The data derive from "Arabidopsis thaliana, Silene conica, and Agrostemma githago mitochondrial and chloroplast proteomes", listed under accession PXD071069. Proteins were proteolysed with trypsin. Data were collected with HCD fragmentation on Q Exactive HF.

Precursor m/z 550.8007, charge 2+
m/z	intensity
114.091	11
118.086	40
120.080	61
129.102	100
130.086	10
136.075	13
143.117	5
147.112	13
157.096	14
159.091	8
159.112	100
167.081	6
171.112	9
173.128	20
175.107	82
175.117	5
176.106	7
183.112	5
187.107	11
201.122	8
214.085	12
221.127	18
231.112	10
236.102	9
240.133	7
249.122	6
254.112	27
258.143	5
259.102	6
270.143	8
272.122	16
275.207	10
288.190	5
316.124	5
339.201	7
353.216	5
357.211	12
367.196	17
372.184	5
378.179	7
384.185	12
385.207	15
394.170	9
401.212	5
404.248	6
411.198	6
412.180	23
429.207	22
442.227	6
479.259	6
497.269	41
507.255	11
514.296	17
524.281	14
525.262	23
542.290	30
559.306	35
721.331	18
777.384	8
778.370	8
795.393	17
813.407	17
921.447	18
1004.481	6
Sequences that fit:
  LGSGNLPSSIGV - 0.99
Chemical formula: C47H81N13O17
Mass error: -0.4 ppm
Explained intensity: 43%
Backbone bonds with an ion: 7 of 11
Peak assignments:
118.09  y1
143.12  a2
157.10  y2-H2O
171.11  b2
175.11  y2
240.13  b3-H2O
254.11  int. PSS-H2O
258.14  b3
259.10  int. SGN
272.12  int. PSS
288.19  y3
316.12  int. GSGN
357.21  y4-H2O
372.18  int. SGNL
385.21  int. LPSS
401.21  a5
411.20  b5-H2O
412.18  b5-NH3
429.21  b5
442.23  int. PSSIG
514.30  a6
524.28  b6-H2O
525.26  b6-NH3
542.29  b6
559.31  y6
795.39  b9-H2O
813.41  b9